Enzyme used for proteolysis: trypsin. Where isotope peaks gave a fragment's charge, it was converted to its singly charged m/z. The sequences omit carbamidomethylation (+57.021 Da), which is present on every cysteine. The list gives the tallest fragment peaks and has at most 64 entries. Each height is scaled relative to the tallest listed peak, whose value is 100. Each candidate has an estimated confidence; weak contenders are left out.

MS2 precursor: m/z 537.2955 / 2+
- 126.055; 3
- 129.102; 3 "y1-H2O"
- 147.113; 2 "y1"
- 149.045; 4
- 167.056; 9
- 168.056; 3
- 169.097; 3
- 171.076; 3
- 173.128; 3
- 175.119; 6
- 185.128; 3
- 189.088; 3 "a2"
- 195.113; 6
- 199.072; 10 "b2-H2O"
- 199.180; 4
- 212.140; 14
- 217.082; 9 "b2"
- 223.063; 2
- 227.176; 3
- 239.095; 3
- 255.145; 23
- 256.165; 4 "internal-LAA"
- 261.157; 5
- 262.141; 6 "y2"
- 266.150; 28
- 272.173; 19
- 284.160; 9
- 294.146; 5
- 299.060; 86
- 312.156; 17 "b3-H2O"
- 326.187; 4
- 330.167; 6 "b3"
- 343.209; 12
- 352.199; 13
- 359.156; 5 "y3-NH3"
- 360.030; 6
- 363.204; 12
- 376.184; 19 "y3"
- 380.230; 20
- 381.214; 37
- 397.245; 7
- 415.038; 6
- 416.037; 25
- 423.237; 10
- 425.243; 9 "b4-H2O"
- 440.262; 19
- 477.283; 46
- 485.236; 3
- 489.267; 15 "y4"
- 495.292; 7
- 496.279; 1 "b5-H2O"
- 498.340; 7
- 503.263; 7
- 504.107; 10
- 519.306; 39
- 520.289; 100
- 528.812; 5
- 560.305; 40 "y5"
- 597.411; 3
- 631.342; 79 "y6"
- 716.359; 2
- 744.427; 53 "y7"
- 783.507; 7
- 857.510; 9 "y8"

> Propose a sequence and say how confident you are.
ESILAALNDK
Conf.: confident, 99%
Runners-up: none close